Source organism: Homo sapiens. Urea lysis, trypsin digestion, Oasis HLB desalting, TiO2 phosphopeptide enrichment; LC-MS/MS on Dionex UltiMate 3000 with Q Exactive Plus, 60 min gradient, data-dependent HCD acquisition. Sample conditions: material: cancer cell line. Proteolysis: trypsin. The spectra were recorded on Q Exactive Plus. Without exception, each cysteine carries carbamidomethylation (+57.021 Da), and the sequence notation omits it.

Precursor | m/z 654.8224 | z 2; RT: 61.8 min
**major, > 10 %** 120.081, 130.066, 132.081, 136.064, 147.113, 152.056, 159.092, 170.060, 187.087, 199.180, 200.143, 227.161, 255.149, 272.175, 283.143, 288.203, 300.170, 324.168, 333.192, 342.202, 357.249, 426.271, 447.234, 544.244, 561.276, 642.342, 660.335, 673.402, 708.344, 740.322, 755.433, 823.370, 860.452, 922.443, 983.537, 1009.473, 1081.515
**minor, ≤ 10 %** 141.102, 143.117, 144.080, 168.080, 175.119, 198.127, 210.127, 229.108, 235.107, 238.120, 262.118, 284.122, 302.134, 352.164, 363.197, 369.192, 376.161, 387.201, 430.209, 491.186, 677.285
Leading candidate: WLSVDFNNWK
Conf.: very high, 99%
Modifications: none | Formula: C63H85N15O16 | Explained intensity: 43% | Source protein: Prostaglandin E synthase 3 (PTGES3, Q15185) | Location: 98-107
Peak labels:
147.113 → y1
333.192 → y2
447.234 → y3
561.276 → y4
708.344 → y5
823.370 → y6
922.443 → y7
1009.473 → y8
300.170 → b2
387.201 → b3
430.209 → y3-17
544.244 → y4-17
369.192 → b3-18
272.175 → a2
262.118 → internal FN
284.122 → internal SVD-18
302.134 → internal SVD
376.161 → internal FNN
491.186 → internal DFNN
120.081 → imm. F
159.092 → imm. W